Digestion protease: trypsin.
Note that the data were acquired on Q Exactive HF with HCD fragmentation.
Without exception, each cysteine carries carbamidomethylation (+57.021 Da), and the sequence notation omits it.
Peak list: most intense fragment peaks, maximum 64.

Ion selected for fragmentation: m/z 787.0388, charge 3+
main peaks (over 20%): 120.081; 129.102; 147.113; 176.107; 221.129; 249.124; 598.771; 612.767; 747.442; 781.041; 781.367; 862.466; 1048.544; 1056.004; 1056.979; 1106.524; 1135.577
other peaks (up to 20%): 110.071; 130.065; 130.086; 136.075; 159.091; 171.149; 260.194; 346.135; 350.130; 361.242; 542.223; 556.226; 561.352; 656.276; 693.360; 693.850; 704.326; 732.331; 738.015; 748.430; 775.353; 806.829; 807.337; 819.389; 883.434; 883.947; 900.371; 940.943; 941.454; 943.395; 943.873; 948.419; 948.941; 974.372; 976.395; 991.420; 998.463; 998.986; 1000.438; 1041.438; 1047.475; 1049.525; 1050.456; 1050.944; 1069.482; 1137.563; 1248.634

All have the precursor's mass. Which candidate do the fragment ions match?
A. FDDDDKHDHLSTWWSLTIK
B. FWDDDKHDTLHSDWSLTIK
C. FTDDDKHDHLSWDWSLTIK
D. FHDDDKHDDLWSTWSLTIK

Selected: C, FTDDDKHDHLSWDWSLTIK.

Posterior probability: 0.99
What each peak is: 120.08 imm. F; 1135.58 y9; 221.13 a2; 1056.00 y17(2+); 781.37 parent-NH3(3+); 1048.54 y8; 147.11 y1; 249.12 b2; 1106.52 y18(2+); 612.77 b10(2+); 129.10 y1-H2O; 781.04 parent-H2O(3+); 747.44 y6; 862.47 y7; 130.09 y1-NH3; 556.23 b9(2+); 110.07 imm. H; 738.02 y18(3+); 1041.44 b17-H2O(2+); 656.28 b11(2+); 807.34 b13(2+) isotope; 974.37 b8; 361.24 y3; 704.33 y17(3+); 1050.46 b17(2+); 260.19 y2; 1047.48 y17-NH3(2+); 561.35 y5; 159.09 imm. W; 806.83 b13(2+); 693.36 y11(2+); 943.40 b15(2+); 998.46 y16(2+); 991.42 b16-NH3(2+); 346.14 b3-H2O